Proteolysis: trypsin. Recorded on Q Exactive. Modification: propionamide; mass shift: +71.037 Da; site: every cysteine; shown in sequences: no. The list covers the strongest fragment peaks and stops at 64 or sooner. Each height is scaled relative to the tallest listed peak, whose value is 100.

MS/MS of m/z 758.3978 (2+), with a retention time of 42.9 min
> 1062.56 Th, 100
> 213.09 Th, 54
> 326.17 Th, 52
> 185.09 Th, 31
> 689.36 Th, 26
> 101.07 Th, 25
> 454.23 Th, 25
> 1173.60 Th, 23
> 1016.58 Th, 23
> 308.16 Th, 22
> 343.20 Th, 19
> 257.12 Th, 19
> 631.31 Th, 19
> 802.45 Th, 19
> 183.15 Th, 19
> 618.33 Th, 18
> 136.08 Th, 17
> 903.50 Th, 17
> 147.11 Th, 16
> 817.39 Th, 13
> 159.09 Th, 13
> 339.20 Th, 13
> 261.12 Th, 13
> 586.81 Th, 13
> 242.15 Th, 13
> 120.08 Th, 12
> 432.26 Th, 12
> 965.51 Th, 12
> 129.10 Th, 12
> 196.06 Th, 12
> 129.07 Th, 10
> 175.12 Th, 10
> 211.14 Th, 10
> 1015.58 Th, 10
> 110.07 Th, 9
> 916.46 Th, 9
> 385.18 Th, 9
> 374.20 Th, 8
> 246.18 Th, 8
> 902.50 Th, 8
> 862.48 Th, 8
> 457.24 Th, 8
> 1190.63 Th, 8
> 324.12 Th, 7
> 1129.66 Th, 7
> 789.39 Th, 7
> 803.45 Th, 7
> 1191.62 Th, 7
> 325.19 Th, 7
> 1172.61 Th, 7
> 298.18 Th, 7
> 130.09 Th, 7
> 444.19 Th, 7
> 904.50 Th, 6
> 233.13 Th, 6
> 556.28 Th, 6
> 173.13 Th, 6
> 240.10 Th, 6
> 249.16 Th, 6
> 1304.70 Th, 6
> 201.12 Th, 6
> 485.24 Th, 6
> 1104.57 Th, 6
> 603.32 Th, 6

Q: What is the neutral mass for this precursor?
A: The value is 1514.781 Da, the product of (m/z − 1.00728) and 2.

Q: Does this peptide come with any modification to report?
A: None.

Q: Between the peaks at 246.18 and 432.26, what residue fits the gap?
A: The peaks are 186.08 apart, matching tryptophan (W) with residue mass 186.08.

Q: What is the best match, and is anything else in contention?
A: DPIQPYIAGEWVK [0.99]

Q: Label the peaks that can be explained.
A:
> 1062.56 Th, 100 y9
> 213.09 Th, 54 b2
> 326.17 Th, 52 b3
> 185.09 Th, 31 a2
> 689.36 Th, 26 y6
> 101.07 Th, 25 Q immonium
> 454.23 Th, 25 b4
> 1173.60 Th, 23 y10-17
> 1016.58 Th, 23 ?
> 308.16 Th, 22 b3-18
> 343.20 Th, 19 ?
> 257.12 Th, 19 ?
> 631.31 Th, 19 PYIAGE internal
> 802.45 Th, 19 y7
> 183.15 Th, 19 PI-28 internal
> 618.33 Th, 18 y5
> 136.08 Th, 17 Y immonium
> 903.50 Th, 17 ?
> 147.11 Th, 16 y1
> 817.39 Th, 13 ?
> 159.09 Th, 13 W immonium
> 339.20 Th, 13 PIQ internal
> 261.12 Th, 13 PY internal
> 586.81 Th, 13 y10-18^2+
> 242.15 Th, 13 IQ internal
> 120.08 Th, 12 ?
> 432.26 Th, 12 y3
> 965.51 Th, 12 y8
> 129.10 Th, 12 y1-18
> 196.06 Th, 12 ?
> 129.07 Th, 10 ?
> 175.12 Th, 10 ?
> 211.14 Th, 10 PI internal
> 1015.58 Th, 10 ?
> 110.07 Th, 9 ?
> 916.46 Th, 9 ?
> 385.18 Th, 9 ?
> 374.20 Th, 8 ?
> 246.18 Th, 8 y2
> 902.50 Th, 8 ?
> 862.48 Th, 8 ?
> 457.24 Th, 8 ?
> 1190.63 Th, 8 y10
> 324.12 Th, 7 ?
> 1129.66 Th, 7 ?
> 789.39 Th, 7 ?
> 803.45 Th, 7 ?
> 1191.62 Th, 7 ?
> 325.19 Th, 7 ?
> 1172.61 Th, 7 y10-18
> 298.18 Th, 7 a3
> 130.09 Th, 7 y1-17
> 444.19 Th, 7 AGEW internal
> 904.50 Th, 6 ?
> 233.13 Th, 6 PY-28 internal
> 556.28 Th, 6 ?
> 173.13 Th, 6 ?
> 240.10 Th, 6 ?
> 249.16 Th, 6 ?
> 1304.70 Th, 6 ?
> 201.12 Th, 6 ?
> 485.24 Th, 6 ?
> 1104.57 Th, 6 ?
> 603.32 Th, 6 ?
Apparently also in the isolation window: GAQQILTAVEQAGVK, 2+, precursor 756.92. Ions: b2 129.07, b3 257.12, b4 385.18, y9 902.50, y10 1015.58